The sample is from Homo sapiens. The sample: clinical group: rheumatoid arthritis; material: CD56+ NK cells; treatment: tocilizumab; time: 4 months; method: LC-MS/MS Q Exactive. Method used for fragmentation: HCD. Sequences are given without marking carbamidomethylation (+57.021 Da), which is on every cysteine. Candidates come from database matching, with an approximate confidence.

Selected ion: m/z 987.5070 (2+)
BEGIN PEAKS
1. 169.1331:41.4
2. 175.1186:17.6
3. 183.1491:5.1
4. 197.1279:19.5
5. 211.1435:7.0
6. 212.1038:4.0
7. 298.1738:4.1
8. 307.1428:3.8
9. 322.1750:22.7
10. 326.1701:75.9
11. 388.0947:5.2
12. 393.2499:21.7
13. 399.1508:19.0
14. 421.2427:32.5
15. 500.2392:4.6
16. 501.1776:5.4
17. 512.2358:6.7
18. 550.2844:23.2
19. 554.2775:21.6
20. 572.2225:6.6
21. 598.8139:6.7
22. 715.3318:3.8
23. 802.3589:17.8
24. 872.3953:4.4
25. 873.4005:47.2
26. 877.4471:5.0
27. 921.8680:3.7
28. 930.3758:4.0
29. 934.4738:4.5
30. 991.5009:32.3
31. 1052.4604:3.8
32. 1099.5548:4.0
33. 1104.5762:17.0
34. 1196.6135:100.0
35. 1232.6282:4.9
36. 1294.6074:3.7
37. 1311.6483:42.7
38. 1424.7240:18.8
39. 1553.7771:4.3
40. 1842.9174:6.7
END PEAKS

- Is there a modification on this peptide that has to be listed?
  Yes, modified as follows: cyclisation to pyroglutamate on the N-terminus.

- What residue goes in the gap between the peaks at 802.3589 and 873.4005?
  The two peaks differ by 71.0416; this matches alanine (A), residue mass 71.0371.

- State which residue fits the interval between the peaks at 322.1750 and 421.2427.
  Spacing 99.0677 -> valine (V), residue mass 99.0684.

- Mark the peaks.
  175.12 -> y1 +R, 500.24 -> y4 +GMH, 715.33 -> y6 +NT, 802.36 -> y7 +S, 873.40 -> y8 +A, 1099.55 -> y10 +LI, 1196.61 -> y11 +P, 598.81 -> y11²⁺, 1311.65 -> y12 +D, 1424.72 -> y13 +I, 1553.78 -> y14 +E, 322.18 -> b3 +[Gln->pyro-Glu]-QLP, 421.24 -> b4 +V, 550.28 -> b5 +E, 1294.61 -> y12-NH3, 197.13 -> a2, 393.25 -> a4, 183.15 -> int. LP-CO, 211.14 -> int. LP, 326.17 -> int. PVE, 554.28 -> int. PVEID

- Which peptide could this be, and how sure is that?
  [Gln->pyro-Glu]-QLPVEIDPLIASNTGMHR
P(correct): 99%

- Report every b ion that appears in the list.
  b3, b4 and b5.